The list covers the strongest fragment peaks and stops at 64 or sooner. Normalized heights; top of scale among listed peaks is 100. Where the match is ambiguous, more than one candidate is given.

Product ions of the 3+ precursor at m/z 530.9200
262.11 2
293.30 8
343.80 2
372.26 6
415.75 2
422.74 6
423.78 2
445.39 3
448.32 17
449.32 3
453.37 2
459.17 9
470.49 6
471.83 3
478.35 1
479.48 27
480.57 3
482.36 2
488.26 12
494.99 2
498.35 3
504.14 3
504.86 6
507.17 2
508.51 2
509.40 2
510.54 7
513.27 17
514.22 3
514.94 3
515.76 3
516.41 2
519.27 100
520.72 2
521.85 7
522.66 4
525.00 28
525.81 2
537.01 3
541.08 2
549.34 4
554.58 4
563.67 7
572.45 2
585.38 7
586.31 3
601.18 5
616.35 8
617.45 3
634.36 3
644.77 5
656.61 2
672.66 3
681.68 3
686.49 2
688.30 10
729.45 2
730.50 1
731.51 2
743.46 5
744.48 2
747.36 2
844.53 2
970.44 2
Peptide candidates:
  ESSSKDITGTHWSR | 0.99
PTMs: none
Molecular formula: C66H103N21O25
Precursor mass error: -3.3 ppm
Cleavages seen: 9 of 13
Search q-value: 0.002
Protein match: Leucine-rich repeat flightless-interacting protein 2 (Lrrfip2, A0A0G2JFV5)
Position in protein: 59-72
Precursor neutral mass: 1589.738 Da
Fragment assignments: y2 = 262.11, y4++ = 293.30, y7++ = 422.74, y3 = 448.32, y3 M+1 = 449.32, y12+++ = 459.17, y8++ = 479.48, y13+++ = 488.26, b5 = 519.27, precursor-H2O+++ = 525.00, y9++ = 537.01, y4 = 585.38, y4 M+1 = 586.31, b6-H2O = 616.35, b6-H2O M+1 = 617.45, b6 = 634.36, y12++ = 688.30, y6 = 743.46, y6 M+1 = 744.48, b7 = 747.36, y7 = 844.53

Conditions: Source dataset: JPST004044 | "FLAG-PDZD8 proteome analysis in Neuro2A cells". The sample derives from Mus musculus. The study identifies proteins that associate with PDZD8 in mouse neuroblastoma Neuro2A cells. FLAG-PDZD8 complexes were immunopurified from cells stably expressing FLAG-PDZD8 or a control vector, and peptides found in the control were subtracted to define PDZD8 interactors. enzyme=trypsin. Instrument of acquisition: LTQ Orbitrap. Fragment masses are of low resolution, good to about 0.5 m/z.